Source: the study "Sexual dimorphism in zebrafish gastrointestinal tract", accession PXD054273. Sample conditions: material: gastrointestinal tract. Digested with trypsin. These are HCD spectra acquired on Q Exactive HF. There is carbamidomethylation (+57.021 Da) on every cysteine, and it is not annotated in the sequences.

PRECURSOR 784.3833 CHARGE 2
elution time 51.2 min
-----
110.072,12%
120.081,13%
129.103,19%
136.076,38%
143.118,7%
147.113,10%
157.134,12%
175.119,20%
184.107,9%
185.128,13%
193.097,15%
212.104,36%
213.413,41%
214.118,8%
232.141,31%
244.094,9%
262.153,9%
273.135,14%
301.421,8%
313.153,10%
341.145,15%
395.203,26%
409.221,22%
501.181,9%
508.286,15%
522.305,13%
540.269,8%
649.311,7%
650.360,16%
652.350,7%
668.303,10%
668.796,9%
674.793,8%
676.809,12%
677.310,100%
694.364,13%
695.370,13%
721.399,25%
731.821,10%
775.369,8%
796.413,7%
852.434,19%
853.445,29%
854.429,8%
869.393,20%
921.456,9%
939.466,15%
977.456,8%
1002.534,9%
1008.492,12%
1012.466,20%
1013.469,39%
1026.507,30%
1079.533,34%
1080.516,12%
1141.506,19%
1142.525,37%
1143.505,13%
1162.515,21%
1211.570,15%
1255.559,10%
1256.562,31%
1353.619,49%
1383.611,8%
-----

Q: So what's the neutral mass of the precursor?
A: 1566.752 Da, found by subtracting 1.00728 from the m/z and multiplying the difference by 2.

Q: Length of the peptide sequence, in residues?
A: Its length is 14 residues.

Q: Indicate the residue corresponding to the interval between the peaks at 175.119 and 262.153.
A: A residue mass of 87.032, that of serine (S), matches the observed gap of 87.034.

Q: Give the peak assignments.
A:
m/z 120.081: imm(F)
m/z 157.134: a2
m/z 175.119: y1
m/z 185.128: b2
m/z 244.094: internal AGD
m/z 262.153: y2
m/z 409.221: y3
m/z 522.305: y4
m/z 650.360: y5
m/z 721.399: y6
m/z 775.369: prec-18^2
m/z 921.456: y7-18
m/z 939.466: y7
m/z 1008.492: y8-18
m/z 1026.507: y8
m/z 1141.506: b11-18
m/z 1142.525: b11-17
m/z 1211.570: y10
m/z 1383.611: y12

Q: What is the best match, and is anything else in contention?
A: LAGDGQSW(+31.99)AQIFSR
Certainty: highly likely